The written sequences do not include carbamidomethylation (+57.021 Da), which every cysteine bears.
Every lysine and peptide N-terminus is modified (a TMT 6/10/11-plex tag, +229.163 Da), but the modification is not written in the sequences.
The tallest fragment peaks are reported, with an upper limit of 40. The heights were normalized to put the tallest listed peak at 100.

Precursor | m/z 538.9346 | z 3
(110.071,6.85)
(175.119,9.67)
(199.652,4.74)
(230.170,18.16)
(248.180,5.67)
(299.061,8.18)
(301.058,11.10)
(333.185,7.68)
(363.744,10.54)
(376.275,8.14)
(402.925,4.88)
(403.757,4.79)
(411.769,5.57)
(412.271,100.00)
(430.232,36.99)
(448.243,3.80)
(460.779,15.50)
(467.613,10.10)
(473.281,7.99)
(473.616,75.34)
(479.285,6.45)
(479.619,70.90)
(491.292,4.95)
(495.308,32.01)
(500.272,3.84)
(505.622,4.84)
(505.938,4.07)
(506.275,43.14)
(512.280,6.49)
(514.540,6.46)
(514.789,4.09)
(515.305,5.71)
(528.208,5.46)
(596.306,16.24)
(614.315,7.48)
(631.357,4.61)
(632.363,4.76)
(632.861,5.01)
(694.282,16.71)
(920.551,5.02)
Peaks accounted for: {"175.119": "y1", "230.170": "intact tag", "363.744": "y4^2+", "403.757": "y5-NH3^2+", "412.271": "y5^2+", "430.232": "b2-H3PO4", "495.308": "y7-H3PO4^2+", "506.275": "p-H3PO4^3+", "528.208": "b2", "694.282": "b4-H3PO4"}
Shortlist:
- MS[Phospho]PS[Phospho]PPPKR (0.99)
Formula: C59[13C]8H115N15[15N]2O22P2S; Mass error: +0.7 ppm; Matched intensity: 45%; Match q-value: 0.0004; Stretches of unproven order: M1-S2, P3-S4, P6-K8

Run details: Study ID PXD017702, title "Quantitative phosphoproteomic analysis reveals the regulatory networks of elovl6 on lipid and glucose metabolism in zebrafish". The sample material stems from Danio rerio. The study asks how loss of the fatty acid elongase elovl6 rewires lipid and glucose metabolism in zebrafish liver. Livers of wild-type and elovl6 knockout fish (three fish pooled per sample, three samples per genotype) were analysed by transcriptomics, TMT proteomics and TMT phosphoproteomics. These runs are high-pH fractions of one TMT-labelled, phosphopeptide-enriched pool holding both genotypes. The sample: material: liver; extract: IMAC phosphopeptide enrichment; tmt mix: wild type and elovl6 knockout livers. The protease here was trypsin. These are HCD spectra acquired on Q Exactive Plus.